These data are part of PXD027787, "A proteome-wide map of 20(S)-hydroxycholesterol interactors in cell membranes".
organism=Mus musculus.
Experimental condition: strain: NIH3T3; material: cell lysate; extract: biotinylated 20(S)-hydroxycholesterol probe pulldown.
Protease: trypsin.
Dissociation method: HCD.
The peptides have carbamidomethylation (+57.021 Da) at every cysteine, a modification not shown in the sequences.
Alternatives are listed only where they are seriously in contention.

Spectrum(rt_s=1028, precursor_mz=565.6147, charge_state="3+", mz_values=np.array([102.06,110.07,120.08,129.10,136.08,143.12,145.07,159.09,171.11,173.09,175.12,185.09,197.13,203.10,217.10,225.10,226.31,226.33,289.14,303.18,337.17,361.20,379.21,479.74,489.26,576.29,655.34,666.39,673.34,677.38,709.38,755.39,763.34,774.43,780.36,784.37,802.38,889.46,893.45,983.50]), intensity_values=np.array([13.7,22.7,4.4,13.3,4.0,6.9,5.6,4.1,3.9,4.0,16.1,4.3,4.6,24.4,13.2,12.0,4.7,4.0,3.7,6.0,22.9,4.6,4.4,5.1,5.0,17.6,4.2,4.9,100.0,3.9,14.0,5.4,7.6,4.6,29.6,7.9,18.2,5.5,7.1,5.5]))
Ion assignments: {"y1 +R": 175.12, "y2 +Q": 303.18, "y3 +W": 489.26, "y4 +S": 576.29, "y5 +P": 673.34, "y5^2": 337.17, "y6 +E": 802.38, "b3 +QLH": 379.21, "b7": 780.36, "b8 +I": 893.45, "y5-H2O": 655.34, "y6-H2O": 784.37, "b3-H2O": 361.20, "b5-NH3^2": 289.14, "b7-NH3": 763.34, "int(GI-CO)": 143.12, "int(GI)": 171.11, "int(PS)": 185.09, "int(HS)": 225.10, "immonium E": 102.06, "immonium H": 110.07, "immonium W": 159.09}
Best candidate: QLHSQEGIEPSWQR, probability 99%
Modifications: none; Chemical formula: C73H111N23O24; Calculated mass: 1693.8172 Da; Matched intensity: 71%; Backbone bonds with an ion: 8 of 13; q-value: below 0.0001; Protein's organism: Mus musculus; Measured neutral mass: 1693.822 Da; Residues whose order the peaks leave open: Q1-H3, S4-G7